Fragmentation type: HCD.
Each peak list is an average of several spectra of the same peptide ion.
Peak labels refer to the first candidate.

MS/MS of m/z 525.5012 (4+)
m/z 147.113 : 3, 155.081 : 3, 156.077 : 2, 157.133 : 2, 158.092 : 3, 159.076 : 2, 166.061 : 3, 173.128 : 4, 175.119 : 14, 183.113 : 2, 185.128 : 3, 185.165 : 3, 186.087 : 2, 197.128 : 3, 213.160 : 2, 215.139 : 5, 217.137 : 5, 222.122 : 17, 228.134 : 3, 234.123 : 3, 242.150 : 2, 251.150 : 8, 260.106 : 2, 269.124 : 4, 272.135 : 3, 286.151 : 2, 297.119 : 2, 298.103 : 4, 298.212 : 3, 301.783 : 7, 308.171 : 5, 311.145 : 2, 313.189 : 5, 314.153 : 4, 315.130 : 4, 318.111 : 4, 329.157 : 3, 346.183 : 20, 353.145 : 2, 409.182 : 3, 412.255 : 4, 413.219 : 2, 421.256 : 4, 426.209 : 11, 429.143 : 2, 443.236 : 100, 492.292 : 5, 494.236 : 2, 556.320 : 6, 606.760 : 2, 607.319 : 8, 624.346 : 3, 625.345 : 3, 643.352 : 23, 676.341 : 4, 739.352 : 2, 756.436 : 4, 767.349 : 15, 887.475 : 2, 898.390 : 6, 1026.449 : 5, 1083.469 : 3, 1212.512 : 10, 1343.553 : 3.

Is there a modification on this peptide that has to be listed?
Yes, this peptide has carbamidomethylation on C7.

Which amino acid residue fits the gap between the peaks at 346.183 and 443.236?
Difference 97.053, in line with proline (P) (residue mass 97.053).

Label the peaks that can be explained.
mz,ion
175.119,y1
346.183,y3
443.236,y4
222.122,y4 2+
556.320,y5
643.352,y6
756.436,y7
887.475,y8
251.150,b2
308.171,b3
421.256,b4
492.292,b5
607.319,b6
767.349,b7
898.390,b8
1026.449,b9
1083.469,b10
1212.512,b11
606.760,b11 2+
1343.553,b12
158.092,y1-NH3
272.135,y2-NH3
329.157,y3-NH3
426.209,y4-NH3
625.345,y6-H2O
739.352,a7
155.081,internal PG
157.133,internal LA-CO
185.128,internal LA
186.087,internal QG
242.150,internal GLA
260.106,internal MQ
269.124,internal PGN
297.119,internal QGE-H2O
315.130,internal QGE
318.111,internal GEM

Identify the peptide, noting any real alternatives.
IHGLADC[Carbamidomethyl]MQGEMISLPGNR
Confidence in the match: 99%

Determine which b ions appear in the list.
b2, b3, b4, b5, b6, b7, b8, b9, b10, b11 and b12.